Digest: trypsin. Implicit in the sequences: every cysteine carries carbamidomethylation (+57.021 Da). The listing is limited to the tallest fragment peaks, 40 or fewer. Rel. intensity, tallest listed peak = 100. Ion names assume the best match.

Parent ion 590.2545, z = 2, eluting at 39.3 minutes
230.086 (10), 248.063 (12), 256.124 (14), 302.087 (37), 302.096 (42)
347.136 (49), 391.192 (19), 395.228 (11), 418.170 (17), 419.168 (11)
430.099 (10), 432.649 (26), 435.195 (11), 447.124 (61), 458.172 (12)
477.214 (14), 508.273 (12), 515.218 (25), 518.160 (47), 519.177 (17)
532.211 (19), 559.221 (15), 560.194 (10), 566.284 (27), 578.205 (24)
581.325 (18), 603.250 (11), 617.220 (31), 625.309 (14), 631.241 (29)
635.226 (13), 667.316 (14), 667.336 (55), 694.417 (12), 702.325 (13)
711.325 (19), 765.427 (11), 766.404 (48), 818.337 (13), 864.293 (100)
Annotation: 347.136 is b3 +SCV, 418.170 is b4 +A, 578.205 is b5 +C, 635.226 is b6 +G, 864.293 is b8 +ND, 560.194 is b5-H2O, 617.220 is b6-H2O, 447.124 is int CGND
Suggested sequence: SCVACGNDIAL - 99%
Modifications: only the fixed ones
Elemental formula: C46H78N14O18S2
Monoisotopic mass: 1178.5060 Da
Precursor error: -9.8 ppm
Bond coverage: 5 of 10
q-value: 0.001
Measured neutral mass: 1178.494 Da
Order not shown by the fragments: S1-V3, N7-D8, I9-L11